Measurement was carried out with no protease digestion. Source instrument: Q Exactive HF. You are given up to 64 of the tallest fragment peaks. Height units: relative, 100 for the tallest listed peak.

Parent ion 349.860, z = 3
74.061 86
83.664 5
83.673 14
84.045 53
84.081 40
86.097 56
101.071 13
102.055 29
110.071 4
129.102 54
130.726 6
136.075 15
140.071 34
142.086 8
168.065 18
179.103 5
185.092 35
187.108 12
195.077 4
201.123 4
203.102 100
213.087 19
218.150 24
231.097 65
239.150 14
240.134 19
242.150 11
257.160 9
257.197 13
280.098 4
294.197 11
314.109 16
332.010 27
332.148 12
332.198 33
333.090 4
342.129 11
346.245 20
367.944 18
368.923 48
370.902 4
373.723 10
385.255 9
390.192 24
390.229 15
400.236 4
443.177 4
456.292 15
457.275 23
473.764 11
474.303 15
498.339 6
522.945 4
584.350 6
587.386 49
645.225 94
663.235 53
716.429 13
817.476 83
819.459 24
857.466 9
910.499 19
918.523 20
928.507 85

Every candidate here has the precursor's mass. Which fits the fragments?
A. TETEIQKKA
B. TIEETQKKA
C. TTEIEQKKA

(A)
Matched fragment ions of the b and y series: 10 for A, 4 for B and 7 for C.

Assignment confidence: confident, 99%
Assigned peaks: 218.150: y2, 346.245: y3, 474.303: y4, 587.386: y5, 294.197: y5++, 716.429: y6, 817.476: y7, 473.764: y8++, 231.097: b2, 332.148: b3, 201.123: y2-NH3, 456.292: y4-H2O, 457.275: y4-NH3, 400.236: y7-H2O++, 928.507: y8-H2O, 213.087: b2-H2O, 443.177: b4-H2O, 74.061: a1, 203.102: a2, 242.150: int. IQ, 257.160: int. QK, 257.197: int. KK, 385.255: int. QKK, 498.339: int. IQKK, 84.045: immonium E-H2O, 84.081: immonium K-NH3, 86.097: immonium L/I, 101.071: immonium Q, 102.055: immonium E